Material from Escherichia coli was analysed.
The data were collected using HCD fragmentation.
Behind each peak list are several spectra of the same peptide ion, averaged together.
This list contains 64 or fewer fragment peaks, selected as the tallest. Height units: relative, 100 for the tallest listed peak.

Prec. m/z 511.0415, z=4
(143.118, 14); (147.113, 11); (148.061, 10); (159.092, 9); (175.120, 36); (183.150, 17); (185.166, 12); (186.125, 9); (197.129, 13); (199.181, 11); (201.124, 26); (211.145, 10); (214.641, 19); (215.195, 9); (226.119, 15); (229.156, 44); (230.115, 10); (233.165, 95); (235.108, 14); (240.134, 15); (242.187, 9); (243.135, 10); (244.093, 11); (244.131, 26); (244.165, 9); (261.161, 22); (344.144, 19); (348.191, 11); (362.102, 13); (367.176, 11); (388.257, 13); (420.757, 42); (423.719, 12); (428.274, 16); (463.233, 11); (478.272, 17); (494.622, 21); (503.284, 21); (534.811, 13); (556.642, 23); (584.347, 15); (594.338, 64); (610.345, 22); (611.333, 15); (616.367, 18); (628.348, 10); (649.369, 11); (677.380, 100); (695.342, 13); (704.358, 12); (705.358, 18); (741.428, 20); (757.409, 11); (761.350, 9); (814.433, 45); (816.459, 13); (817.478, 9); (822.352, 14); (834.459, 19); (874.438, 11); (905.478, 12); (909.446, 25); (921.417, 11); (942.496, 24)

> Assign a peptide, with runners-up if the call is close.
  FILGEKGEVLDIVAEPRR (0.99)

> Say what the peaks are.
y1 at 175.120, internal KG at 186.125, y3++ at 214.641, a2 at 233.165, b2 at 261.161, y7++ at 420.757, y3 at 428.274, y8++ at 478.272, y13+++ at 494.622, y9++ at 534.811, y15+++ at 556.642, y10++ at 584.347, y16+++ at 594.338, y5-H2O at 610.345, y5-NH3 at 611.333, y5 at 628.348, y12++ at 677.380, y13++ at 741.428, y15++ at 834.459

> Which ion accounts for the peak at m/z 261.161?
The peak at m/z 261.161 is assigned to b2, which represents the first 2 residues (FI), charge 1+.

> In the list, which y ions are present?
y1, y3, y5, y7, y8, y9, y10, y12, y13, y15 and y16.

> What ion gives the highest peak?
Assignment for m/z 677.380: y12++, i.e. the last 12 residues (GEVLDIVAEPRR), charge 2+.